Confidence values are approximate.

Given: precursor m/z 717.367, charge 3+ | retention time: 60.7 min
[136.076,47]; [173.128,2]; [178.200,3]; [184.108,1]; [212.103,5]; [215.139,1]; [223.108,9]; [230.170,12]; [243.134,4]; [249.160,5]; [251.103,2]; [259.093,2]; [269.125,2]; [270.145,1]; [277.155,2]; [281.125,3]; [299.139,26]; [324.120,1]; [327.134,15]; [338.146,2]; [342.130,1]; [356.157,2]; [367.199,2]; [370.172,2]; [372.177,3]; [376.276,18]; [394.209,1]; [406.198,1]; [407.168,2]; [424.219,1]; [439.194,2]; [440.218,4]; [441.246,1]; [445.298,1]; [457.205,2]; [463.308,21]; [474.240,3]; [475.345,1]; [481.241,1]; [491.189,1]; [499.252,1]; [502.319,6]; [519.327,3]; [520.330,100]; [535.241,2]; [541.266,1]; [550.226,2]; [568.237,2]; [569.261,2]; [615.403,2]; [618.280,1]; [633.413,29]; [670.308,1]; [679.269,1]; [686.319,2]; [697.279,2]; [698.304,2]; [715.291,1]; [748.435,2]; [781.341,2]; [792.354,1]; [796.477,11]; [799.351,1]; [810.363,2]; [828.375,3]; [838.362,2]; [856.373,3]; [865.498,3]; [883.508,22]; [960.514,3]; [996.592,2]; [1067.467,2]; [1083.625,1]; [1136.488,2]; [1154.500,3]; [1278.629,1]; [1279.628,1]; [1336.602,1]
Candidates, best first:
- YYLEETGPNSISYLGSK[TMT6plex] [99%]
Modified residues: a TMT 6/10/11-plex tag on K17; Calculated mass: 2149.0782 Da; Matched intensity: 87%; Bond coverage: 14 of 16; Species: Mus musculus; Neutral mass: 2149.079 Da; Order not shown by the fragments: P8-N9
Fragment matches:
ion	m/z
imm(Y)	136.076
internal PN-28	184.108
internal PN	212.103
internal LE-28	215.139
internal SY-28	223.108
whole tag	230.170
internal LE	243.134
internal YL-28	249.160
internal SY	251.103
internal EE	259.093
internal GPN	269.125
internal YL	277.155
a2	299.139
b2	327.134
internal GPNS	356.157
internal TGPN	370.172
internal LEE	372.177
y1	376.276
internal YLE	406.198
b3	440.218
y2-18	445.298
y2	463.308
internal PNSIS	499.252
y3-18	502.319
y3	520.330
internal YLEE	535.241
a4	541.266
b4	569.261
y4-18	615.403
y4	633.413
a5	670.308
b5	698.304
b6-18	781.341
y5	796.477
b6	799.351
a7	828.375
b7-18	838.362
b7	856.373
y6-18	865.498
y6	883.508
y7	996.592
b9	1067.467
y8	1083.625
b10-18	1136.488
b10	1154.500
b12-18	1336.602

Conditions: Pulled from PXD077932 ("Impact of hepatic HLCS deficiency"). Species: Mus musculus. Experimental condition: run type: fraction series; material: liver; genotype: Hlcs floxed; time: 24 h fasted; tmt mix: eGFP-injected control and iCre-injected Hlcs liver knockout; fraction: 14. The digesting enzyme was trypsin. How were the spectra acquired? On Orbitrap Fusion Lumos, using HCD.